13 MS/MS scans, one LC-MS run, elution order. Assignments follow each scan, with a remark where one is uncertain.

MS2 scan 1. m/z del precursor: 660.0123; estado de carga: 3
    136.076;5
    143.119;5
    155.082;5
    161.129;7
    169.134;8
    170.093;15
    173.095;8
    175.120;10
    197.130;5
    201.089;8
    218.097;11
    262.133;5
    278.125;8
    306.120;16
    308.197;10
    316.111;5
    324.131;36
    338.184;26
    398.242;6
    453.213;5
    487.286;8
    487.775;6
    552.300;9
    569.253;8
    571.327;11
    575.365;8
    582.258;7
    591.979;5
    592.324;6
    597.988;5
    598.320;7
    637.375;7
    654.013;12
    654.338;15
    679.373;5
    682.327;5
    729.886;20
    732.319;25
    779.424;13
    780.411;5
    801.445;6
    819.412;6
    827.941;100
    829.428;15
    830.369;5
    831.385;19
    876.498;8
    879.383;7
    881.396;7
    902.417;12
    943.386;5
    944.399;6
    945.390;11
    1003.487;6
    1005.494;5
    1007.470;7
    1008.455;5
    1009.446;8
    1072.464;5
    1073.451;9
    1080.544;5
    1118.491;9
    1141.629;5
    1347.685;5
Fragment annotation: no assignments
Interpretation: no peptide assigned

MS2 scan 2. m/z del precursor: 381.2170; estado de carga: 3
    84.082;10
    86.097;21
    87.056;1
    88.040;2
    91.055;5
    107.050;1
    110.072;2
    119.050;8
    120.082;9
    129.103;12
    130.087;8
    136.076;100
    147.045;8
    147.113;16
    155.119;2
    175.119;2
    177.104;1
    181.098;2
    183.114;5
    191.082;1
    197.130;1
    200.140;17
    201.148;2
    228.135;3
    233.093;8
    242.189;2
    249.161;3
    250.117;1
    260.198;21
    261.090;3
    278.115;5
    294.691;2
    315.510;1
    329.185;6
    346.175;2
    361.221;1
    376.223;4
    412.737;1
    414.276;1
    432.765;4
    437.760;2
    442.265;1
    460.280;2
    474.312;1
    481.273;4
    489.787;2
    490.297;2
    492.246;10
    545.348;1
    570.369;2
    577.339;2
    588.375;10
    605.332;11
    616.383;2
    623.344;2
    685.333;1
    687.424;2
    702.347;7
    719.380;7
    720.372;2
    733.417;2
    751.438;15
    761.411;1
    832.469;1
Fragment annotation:
mz,ion
147.113,y1
260.198,y2
588.375,y5
294.691,y5^2+
751.438,y6
376.223,y6^2+
432.765,y7^2+
489.787,y8^2+
278.115,b2
129.103,y1-H2O
130.087,y1-NH3
242.189,y2-H2O
570.369,y5-H2O
481.273,y8-NH3^2+
261.090,b2-NH3
250.117,a2
200.140,internal NL-CO
228.135,internal NL
329.185,internal GK[Dimethyl]D
442.265,internal GK[Dimethyl]DI
492.246,internal YGK[Dimethyl]D
84.082,imm K-NH3
86.097,imm L/I
87.056,imm N
88.040,imm D
136.076,imm Y
Interpretation: YNLYGK[Dimethyl]DIK, probability 0.85; alternatively none of these, probability 0.15
Cleavages seen: 6 of 8; Residues the ladder does not order: G5-D7

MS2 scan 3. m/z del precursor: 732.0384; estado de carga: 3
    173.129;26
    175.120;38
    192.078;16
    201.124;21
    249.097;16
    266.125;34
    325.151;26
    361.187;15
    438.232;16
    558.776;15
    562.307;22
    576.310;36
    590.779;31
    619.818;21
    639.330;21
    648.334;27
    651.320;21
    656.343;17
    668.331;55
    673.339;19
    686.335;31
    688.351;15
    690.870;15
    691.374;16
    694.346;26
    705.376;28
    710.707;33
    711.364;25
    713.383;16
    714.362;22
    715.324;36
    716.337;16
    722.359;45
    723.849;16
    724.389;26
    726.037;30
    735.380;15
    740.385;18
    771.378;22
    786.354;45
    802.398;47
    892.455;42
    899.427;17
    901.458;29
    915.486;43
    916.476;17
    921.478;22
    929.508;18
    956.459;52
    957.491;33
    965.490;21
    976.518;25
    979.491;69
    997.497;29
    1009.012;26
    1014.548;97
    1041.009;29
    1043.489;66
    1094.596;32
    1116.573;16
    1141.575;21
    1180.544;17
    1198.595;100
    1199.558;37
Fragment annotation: no assignments
Interpretation: none found

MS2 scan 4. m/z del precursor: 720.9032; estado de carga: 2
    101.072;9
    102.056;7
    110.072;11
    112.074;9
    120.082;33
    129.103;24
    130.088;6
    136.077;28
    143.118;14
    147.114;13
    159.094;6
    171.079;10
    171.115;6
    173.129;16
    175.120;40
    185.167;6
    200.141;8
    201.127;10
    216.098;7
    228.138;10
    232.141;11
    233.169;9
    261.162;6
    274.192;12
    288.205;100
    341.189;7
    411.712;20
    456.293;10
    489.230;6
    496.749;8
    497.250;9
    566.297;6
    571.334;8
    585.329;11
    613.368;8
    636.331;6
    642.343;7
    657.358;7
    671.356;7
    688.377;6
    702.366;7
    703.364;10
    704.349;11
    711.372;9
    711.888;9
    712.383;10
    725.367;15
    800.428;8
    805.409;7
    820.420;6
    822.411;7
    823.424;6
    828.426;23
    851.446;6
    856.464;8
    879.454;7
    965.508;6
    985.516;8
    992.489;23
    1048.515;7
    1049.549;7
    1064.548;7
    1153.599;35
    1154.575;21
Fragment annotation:
mz,ion
175.120,y1
288.205,y2
613.368,y5
856.464,y7
985.516,y8
571.334,y9^2+
671.356,y11^2+
171.115,b2
456.293,b4
585.329,b5
642.343,b6
828.426,b7
1153.599,b10
143.118,a2
711.888,precursor-H2O^2+
712.383,precursor-NH3^2+
102.056,imm E
159.094,imm W
Interpretation: VAEK[Dimethyl]EGWPLDIR, probability 0.90
Cleavages seen: 9 of 11; Protein's organism: Homo sapiens; Residues the ladder does not order: P8-D10

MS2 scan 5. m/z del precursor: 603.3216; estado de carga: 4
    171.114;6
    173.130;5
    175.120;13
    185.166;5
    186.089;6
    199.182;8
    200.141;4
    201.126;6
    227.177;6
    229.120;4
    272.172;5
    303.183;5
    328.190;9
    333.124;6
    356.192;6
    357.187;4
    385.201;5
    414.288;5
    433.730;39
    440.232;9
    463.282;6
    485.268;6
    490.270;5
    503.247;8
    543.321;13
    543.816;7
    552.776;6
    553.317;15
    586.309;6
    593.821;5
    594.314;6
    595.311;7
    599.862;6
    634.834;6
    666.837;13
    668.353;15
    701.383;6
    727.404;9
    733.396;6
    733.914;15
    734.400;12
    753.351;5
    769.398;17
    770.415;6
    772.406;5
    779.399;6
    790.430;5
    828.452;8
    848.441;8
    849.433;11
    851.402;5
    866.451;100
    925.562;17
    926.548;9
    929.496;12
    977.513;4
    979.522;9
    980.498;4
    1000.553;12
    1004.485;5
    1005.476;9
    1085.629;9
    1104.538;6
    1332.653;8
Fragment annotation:
mz,ion
175.120,y1
303.183,y2
440.232,y3
553.317,y4
668.353,y5
769.398,y6
385.201,y6^2+
866.451,y7
433.730,y7^2+
979.522,y8
490.270,y8^2+
186.089,b3
333.124,b4
1005.476,b11
1104.538,b12
552.776,b12^2+
1332.653,b14
666.837,b14^2+
848.441,y7-H2O
849.433,y7-NH3
977.513,b20-NH3^2+
171.114,internal AV
200.141,internal GK[Methyl]
201.126,internal LD-CO
229.120,internal LD
328.190,internal VLD
Interpretation: AGGM[Oxidation]ATTGK[Methyl]EAVLDVIPTDIHQR, probability 0.60; alternatively AGGM[Oxidation]ATTGKE[Methyl]AVLDVIPTDIHQR, probability 0.20; alternatively none of these, probability 0.20
Protein's organism: Homo sapiens

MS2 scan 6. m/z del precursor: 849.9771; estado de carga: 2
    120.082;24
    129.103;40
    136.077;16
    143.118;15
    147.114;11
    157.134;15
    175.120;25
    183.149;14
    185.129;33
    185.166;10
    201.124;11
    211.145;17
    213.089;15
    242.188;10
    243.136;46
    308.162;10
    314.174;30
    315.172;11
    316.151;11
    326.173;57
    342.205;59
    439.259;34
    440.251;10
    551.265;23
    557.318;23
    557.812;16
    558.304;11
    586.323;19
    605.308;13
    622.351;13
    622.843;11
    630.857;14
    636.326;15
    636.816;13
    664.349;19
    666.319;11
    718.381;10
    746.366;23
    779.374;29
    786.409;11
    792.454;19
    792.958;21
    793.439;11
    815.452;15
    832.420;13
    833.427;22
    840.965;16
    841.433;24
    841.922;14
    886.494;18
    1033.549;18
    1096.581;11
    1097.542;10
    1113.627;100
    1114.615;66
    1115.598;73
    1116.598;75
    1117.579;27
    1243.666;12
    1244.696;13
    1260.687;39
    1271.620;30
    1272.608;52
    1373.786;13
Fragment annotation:
mz,ion
175.120,y1
1113.627,y9
557.318,y9^2+
1260.687,y10
630.857,y10^2+
1373.786,y11
792.454,y13^2+
213.089,b2
326.173,b3
439.259,b4
586.323,b5
1096.581,y9-NH3
1243.666,y10-NH3
308.162,b3-H2O
840.965,precursor-H2O^2+
120.082,imm F
792.958,y13^2+ iso1
Interpretation: DPILFPSFIHSQK[Methyl]R, probability 0.35; alternatively none of these, probability 0.65

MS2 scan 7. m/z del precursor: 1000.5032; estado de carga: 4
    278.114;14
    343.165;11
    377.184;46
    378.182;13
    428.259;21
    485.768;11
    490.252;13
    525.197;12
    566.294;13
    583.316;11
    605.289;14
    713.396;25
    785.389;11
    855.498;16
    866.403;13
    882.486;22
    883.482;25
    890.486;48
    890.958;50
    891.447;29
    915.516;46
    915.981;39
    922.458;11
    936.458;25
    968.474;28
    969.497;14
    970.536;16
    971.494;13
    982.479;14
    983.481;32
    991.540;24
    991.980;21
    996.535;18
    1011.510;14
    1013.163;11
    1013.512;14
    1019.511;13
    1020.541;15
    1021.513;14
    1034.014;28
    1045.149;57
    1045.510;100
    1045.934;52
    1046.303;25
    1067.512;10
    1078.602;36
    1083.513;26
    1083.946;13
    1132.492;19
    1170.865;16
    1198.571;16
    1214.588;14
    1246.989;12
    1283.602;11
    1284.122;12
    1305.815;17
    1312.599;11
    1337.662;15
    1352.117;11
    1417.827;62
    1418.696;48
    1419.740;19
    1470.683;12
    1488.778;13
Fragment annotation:
mz,ion
713.396,y7
855.498,y8
428.259,y8^2+
970.536,y9
485.768,y9^2+
1214.588,y11
1470.683,y13
785.389,y14^2+
983.481,y18^2+
1034.014,y19^2+
1198.571,y22^2+
1283.602,y24^2+
377.184,b3
605.289,b5
866.403,b7
Interpretation: VYNLDFNPPHVHGIDDVTGEPLVQQEDDK[Methyl]PEAVAAR, probability 0.40; alternatively none of these, probability 0.60

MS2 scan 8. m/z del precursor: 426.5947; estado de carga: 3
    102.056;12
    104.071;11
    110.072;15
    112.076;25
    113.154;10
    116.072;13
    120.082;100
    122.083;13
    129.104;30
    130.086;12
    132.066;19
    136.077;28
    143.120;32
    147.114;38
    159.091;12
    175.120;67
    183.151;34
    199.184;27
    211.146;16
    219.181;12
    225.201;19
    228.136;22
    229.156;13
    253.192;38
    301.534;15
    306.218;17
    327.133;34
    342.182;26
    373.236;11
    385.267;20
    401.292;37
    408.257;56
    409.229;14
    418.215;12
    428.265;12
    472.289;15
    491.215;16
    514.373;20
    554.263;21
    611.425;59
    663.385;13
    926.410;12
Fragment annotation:
mz,ion
175.120,y1
401.292,y3
514.373,y4
611.425,y5
306.218,y5^2+
228.136,b2
342.182,b3
554.263,b5
129.104,a1
327.133,internal NPD
Interpretation: K[Formyl]ANPDLPILIR, probability 0.80; alternatively [Formyl]-KANPDLPILIR, probability 0.05; alternatively none of these, probability 0.15
Protein's organism: Homo sapiens

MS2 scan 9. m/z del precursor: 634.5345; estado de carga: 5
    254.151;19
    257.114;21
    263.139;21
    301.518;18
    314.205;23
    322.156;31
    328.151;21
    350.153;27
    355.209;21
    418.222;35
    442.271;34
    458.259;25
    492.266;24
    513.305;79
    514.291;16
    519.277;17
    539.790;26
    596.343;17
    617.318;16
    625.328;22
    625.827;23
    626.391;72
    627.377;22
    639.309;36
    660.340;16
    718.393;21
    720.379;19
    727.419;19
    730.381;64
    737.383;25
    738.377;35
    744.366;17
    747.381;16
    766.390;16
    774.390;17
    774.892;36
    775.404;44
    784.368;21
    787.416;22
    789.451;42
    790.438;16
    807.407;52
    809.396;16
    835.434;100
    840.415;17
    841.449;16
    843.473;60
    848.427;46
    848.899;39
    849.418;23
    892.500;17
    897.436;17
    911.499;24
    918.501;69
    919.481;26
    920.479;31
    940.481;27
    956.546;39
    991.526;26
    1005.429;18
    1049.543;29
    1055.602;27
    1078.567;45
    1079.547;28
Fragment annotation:
mz,ion
355.209,y3
492.266,y4
720.379,y6
807.407,y7
920.479,y8
991.526,y9
1078.567,y10
539.790,y10^2+
737.383,y14^2+
442.271,b4
513.305,b5
626.391,b6
774.892,b15^2+
848.427,b16^2+
766.390,b15-NH3^2+
Interpretation: K[Dimethyl]VADALTNAVAHVDDM[Oxidation]PNALSALSDLHAHK, probability 0.35; alternatively none of these, probability 0.65

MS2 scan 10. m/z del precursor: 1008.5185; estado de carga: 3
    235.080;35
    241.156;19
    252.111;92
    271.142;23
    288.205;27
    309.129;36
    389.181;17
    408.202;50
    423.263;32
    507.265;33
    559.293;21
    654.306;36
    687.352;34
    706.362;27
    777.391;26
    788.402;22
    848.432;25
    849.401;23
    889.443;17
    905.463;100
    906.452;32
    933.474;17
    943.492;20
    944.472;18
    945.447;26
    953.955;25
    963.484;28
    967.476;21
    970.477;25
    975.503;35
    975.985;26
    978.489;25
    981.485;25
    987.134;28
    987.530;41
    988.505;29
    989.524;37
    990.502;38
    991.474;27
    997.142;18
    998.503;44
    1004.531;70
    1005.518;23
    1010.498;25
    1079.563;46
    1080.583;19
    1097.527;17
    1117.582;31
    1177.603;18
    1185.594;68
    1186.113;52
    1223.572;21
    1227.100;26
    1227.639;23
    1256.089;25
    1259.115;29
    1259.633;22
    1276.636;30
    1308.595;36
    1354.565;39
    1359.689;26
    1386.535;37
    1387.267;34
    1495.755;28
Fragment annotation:
mz,ion
559.293,y6
706.362,y7
777.391,y8
848.432,y9
905.463,y10
1004.531,y11
1359.689,y14
1079.563,y21^2+
1185.594,y23^2+
1259.115,y24^2+
252.111,b2
309.129,b3
408.202,b4
507.265,b5
654.306,b6
953.955,b17^2+
1010.498,b18^2+
235.080,b2-NH3
687.352,b7-CH4SO
945.447,b17-NH3^2+
Interpretation: NHGVVM[Oxidation]PDANK[Dimethyl]ENTLNQLVGAAFGAAGQR, probability 0.70; alternatively none of these, probability 0.30

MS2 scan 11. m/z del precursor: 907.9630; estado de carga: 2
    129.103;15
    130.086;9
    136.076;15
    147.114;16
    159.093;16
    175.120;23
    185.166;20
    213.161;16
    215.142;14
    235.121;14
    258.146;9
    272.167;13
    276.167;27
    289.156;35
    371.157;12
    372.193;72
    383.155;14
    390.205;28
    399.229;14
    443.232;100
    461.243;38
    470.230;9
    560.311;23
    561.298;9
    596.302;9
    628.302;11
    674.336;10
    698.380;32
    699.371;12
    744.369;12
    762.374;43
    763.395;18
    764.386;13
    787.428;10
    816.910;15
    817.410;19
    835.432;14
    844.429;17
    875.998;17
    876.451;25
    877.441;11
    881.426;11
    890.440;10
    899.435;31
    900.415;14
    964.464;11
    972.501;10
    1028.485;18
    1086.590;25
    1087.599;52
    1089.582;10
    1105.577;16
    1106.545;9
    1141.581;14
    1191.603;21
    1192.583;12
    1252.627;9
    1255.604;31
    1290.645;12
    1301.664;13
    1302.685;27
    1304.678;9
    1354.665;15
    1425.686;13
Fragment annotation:
mz,ion
147.114,y1
762.374,y6
899.435,y7
1028.485,y8
1255.604,y10
628.302,y10^2+
1354.665,y11
289.156,b2
390.205,b3
461.243,b4
560.311,b5
129.103,y1-H2O
130.086,y1-NH3
258.146,y2-H2O
698.380,y6-CH4SO
744.369,y6-H2O
835.432,y7-CH4SO
881.426,y7-H2O
1191.603,y10-CH4SO
372.193,b3-H2O
443.232,b4-H2O
215.142,internal LT
235.121,internal HP
Interpretation: [Formyl]-FLTAVNLEHPEM[Oxidation]LEK, probability 0.80; alternatively [Formyl]-FLTAVNLEHP[Oxidation]EMLEK, probability 0.10
Protein's organism: Homo sapiens

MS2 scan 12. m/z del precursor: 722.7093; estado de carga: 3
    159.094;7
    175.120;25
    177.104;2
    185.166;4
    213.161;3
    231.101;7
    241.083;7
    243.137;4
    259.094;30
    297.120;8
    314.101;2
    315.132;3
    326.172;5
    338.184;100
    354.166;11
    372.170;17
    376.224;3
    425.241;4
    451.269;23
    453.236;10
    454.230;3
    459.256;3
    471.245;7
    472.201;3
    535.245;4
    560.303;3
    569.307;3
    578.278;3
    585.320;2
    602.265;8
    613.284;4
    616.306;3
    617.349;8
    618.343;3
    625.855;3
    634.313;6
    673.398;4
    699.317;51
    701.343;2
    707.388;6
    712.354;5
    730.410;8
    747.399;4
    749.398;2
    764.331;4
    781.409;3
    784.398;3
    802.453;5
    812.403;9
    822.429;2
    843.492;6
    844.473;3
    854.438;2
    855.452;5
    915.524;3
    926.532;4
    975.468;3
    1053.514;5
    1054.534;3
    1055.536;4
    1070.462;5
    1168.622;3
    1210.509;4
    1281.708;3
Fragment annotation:
mz,ion
459.256,y5
560.303,y6
730.410,y8
843.492,y9
1210.509,b10
159.094,imm W
Interpretation: [Formyl]-DEGWLAEHMLILGITSPAGK, probability 0.40; alternatively none of these, probability 0.60

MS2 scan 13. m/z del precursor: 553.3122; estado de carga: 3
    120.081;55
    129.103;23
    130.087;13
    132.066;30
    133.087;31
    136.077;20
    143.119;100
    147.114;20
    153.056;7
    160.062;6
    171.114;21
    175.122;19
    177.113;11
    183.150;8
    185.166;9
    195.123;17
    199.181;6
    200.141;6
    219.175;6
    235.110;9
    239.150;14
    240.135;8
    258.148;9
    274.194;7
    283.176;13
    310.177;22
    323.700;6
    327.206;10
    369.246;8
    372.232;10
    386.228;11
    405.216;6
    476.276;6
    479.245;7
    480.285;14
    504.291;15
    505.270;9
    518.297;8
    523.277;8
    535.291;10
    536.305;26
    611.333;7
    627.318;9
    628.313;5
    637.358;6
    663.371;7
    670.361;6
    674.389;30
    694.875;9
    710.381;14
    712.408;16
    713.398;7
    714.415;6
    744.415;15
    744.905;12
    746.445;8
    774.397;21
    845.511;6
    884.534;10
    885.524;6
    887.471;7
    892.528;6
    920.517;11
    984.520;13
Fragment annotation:
mz,ion
147.114,y1
310.177,y2
480.285,y4
627.318,y5
774.397,y6
887.471,y7
984.520,y8
637.358,y10^2+
694.875,y11^2+
744.415,y12^2+
171.114,b2
674.389,b6
386.228,b7^2+
884.534,b8
129.103,y1-H2O
130.087,y1-NH3
712.408,y12-CH4SO^2+
143.119,a2
258.148,internal DK[Methyl]
405.216,internal DK[Methyl]F
120.081,imm F
136.077,imm Y
Interpretation: GLVDK[Methyl]FPLFM[Oxidation]AVYK, probability 0.85; alternatively none of these, probability 0.15
Cleavages seen: 10 of 13; Protein's organism: Homo sapiens; Residues the ladder does not order: G1-L2, K5-F6, A11-V12

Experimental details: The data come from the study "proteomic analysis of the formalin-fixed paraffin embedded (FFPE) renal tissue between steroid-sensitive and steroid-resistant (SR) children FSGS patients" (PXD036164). The sample comes from Homo sapiens. Pediatric focal segmental glomerulosclerosis patients were compared by steroid response to find proteins and pathways linked to steroid resistance. Formalin-fixed paraffin-embedded renal biopsies from steroid-sensitive and steroid-resistant patients were profiled by label-free LC-MS/MS proteomics. Experimental condition: material: kidney biopsy, formalin-fixed paraffin-embedded; clinical group: focal segmental glomerulosclerosis (children). Protein cleavage by trypsin. How were the spectra acquired? On Q Exactive HF, using HCD.